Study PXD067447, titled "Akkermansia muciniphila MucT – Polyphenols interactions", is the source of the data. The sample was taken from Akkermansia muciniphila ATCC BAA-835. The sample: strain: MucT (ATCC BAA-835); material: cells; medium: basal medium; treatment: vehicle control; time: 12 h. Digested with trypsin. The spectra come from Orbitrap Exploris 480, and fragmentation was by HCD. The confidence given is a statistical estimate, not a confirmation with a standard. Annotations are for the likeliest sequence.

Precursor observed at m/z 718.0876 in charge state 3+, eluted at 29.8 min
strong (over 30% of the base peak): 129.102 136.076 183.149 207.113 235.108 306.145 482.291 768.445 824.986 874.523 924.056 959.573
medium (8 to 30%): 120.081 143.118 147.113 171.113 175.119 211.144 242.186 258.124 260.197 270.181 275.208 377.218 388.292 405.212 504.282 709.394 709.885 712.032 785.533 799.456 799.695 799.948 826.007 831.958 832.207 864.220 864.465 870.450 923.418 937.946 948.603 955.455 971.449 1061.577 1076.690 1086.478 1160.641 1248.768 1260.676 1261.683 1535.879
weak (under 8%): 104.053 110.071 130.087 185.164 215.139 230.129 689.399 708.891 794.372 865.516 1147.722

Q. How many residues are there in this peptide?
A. Residue count: 20.

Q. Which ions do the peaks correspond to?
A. 147.113 = y1; 275.208 = y2; 388.292 = y3; 1076.690 = y9; 1147.722 = y10; 1248.768 = y11; 1535.879 = y14; 768.445 = y14++; 824.986 = y15++; 874.523 = y16++; 924.056 = y17++; 959.573 = y18++; 235.108 = b2; 306.145 = b3; 405.212 = b4; 504.282 = b5; 129.102 = y1-H2O; 130.087 = y1-NH3; 865.516 = y16-H2O++; 207.113 = a2; 377.218 = a4; 143.118 = int AV-CO; 171.113 = int AV; 215.139 = int IT; 242.186 = int LK; 270.181 = int AVV; 136.076 = immonium Y

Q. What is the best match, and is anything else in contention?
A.
1) AYAVVITGETAKYGNIILKK - 99%

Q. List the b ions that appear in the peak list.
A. b2, b3, b4 and b5.

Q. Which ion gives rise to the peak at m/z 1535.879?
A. It is y14 at m/z 1535.879: the last 14 residues (TGETAKYGNIILKK), charge 1+.

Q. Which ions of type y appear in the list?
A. y1, y2, y3, y9, y10, y11, y14, y15, y16, y17 and y18.